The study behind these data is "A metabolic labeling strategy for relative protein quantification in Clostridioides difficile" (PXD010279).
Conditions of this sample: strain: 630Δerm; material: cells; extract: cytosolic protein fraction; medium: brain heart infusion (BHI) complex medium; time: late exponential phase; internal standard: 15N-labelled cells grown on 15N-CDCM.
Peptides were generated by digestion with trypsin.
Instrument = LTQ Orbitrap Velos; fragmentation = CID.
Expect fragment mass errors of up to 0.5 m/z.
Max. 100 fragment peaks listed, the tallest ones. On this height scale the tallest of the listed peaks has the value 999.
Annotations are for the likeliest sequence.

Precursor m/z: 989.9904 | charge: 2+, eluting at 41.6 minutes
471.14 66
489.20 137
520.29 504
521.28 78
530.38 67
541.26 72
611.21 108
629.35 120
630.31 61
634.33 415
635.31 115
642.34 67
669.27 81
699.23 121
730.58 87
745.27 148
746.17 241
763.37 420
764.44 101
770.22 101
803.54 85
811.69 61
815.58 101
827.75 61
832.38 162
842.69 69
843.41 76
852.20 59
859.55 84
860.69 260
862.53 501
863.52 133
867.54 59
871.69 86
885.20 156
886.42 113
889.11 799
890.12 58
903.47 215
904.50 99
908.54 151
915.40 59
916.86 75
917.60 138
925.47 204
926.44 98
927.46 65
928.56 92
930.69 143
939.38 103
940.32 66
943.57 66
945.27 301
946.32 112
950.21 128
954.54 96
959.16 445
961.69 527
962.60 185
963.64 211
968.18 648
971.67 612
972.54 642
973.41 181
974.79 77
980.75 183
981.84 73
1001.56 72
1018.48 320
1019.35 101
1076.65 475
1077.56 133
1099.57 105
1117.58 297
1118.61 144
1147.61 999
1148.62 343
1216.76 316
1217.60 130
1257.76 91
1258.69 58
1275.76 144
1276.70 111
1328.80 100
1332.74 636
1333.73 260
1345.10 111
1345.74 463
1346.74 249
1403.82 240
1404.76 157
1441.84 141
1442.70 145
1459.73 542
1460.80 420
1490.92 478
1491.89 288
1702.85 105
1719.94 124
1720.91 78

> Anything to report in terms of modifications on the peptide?
No, there is none to report.

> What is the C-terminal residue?
It is lysine (K).

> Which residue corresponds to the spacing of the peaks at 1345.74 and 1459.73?
Between the peaks lies a gap of 113.99, matching asparagine (N), for which the residue mass is 114.04.

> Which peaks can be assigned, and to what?
520.29 [y4], 634.33 [y5], 763.37 [y6], 862.53 [y7], 961.69 [y8], 1076.65 [y9], 1147.61 [y10], 1275.76 [y11], 1332.74 [y12], 1403.82 [y13], 1490.92 [y14], 746.17 [y14(2+)], 803.54 [y15(2+)], 889.11 [y17(2+)], 489.20 [b5], 832.38 [b9], 903.47 [b10], 1018.48 [b11], 1117.58 [b12], 1216.76 [b13], 1345.74 [b14], 1459.73 [b15], 730.58 [b15(2+)], 943.57 [y8-H2O], 1257.76 [y11-H2O], 471.14 [b5-H2O], 629.35 [b7-H2O], 1001.56 [b11-NH3], 1099.57 [b12-H2O], 1328.80 [b14-NH3], 1441.84 [b15-H2O], 1442.70 [b15-NH3], 860.69 [y16(2+) or b17(2+)], 1702.85 [b17-NH3 or y16-NH3], 1719.94 [y16 or b17], 521.28 [y4 M+1], 635.31 [y5 M+1], 764.44 [y6 M+1], 863.52 [y7 M+1], 904.50 [b10 M+1], 962.60 [y8 M+1], 1019.35 [b11 M+1], 1077.56 [y9 M+1], 1118.61 [b12 M+1], 1148.62 [y10 M+1], 1217.60 [b13 M+1], 1276.70 [y11 M+1], 1333.73 [y12 M+1], 1346.74 [b14 M+1], 1404.76 [y13 M+1], 1460.80 [b15 M+1], 1491.89 [y14 M+1]

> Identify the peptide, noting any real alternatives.
TTGNDSAGKADVVENPYLK
Match confidence: 99%

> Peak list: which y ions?
y4, y5, y6, y7, y8, y9, y10, y11, y12, y13, y14, y15 and y17.

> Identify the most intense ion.
mz=1147.61; ion=y10; description=the last 10 residues (ADVVENPYLK), charge 1+

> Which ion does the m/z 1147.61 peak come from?
The ion observed at m/z 1147.61 is y10. It represents the last 10 residues (ADVVENPYLK), charge 1+.